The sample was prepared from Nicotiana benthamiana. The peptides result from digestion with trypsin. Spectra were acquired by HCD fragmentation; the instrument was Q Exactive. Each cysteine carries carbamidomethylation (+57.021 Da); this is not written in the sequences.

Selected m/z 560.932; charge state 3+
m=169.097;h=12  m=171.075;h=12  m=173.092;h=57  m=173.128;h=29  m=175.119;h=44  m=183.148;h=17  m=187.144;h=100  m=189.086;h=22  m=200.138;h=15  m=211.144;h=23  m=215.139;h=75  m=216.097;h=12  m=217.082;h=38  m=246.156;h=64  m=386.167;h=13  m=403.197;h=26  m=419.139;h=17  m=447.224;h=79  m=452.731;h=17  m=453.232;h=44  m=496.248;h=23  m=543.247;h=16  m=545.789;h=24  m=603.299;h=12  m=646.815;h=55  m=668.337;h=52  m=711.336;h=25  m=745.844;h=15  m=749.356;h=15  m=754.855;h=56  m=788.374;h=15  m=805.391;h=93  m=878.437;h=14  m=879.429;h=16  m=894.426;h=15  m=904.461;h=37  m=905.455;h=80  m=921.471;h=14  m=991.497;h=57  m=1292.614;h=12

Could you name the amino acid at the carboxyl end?
Arginine (R)

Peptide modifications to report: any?
No reportable modification.

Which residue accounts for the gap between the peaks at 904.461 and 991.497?
They sit 87.036 apart, and that matches serine (S) (residue mass 87.032).

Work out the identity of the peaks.
805.39 y7 | 991.50 y9 | 173.09 b2 | 754.86 y14^2+ | 646.82 y12^2+ | 668.34 y6 | 175.12 y1 | 217.08 internal SE | 904.46 y8 | 403.20 y7^2+ | 711.34 y13^2+ | 545.79 y10^2+ | 496.25 y9^2+ | 189.09 internal ST | 452.73 y8^2+ | 419.14 internal SESD | 745.84 y14-H2O^2+ | 788.37 y7-NH3 | 603.30 y11^2+ | 171.08 internal ST-H2O | 1292.61 y12

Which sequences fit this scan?
TASESDVSVHSTFASR (confidence 99%)

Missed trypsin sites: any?
Zero.

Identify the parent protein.
Glutamate decarboxylase (NtGAD2, O81101, Nicotiana tabacum), residues 6 to 21.

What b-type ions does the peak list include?
b2.